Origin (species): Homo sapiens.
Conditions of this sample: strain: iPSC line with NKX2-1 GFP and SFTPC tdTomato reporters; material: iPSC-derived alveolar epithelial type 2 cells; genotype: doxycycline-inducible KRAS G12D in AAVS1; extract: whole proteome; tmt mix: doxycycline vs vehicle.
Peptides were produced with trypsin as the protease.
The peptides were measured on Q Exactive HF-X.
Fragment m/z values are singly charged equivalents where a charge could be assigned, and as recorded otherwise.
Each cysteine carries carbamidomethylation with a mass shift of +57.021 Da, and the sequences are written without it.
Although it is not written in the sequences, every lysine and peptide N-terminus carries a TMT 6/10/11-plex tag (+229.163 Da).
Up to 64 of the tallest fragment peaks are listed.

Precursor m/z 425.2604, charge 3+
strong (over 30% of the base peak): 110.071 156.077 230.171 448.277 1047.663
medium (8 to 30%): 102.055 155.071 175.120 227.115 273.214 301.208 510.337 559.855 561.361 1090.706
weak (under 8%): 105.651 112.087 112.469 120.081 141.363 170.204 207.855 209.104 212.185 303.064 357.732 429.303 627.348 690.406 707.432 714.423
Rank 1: AFLEKAH
Chance of being right: 0.99
PTMs: only the fixed ones; Molecular formula: C54[13C]8H98N12[15N]2O14; Mass error: -0.2 ppm; Share of listed intensity explained: 78%; Backbone bonds with an ion: 6 of 6; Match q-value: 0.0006; Source protein: Low molecular weight phosphotyrosine protein phosphatase (ACP1, P24666); Neutral mass: 1272.759 Da; Stretches of unproven order: none
Matched peaks:
m/z 156.077: y1
m/z 227.115: y2
m/z 301.208: b1
m/z 448.277: b2
m/z 561.361: b3
m/z 690.406: b4
m/z 1047.663: b5
m/z 559.855: b6^2
m/z 209.104: y2-18
m/z 273.214: a1
m/z 429.303: int. KA
m/z 102.055: imm(E)
m/z 110.071: imm(H)
m/z 120.081: imm(F)
m/z 230.171: tag ion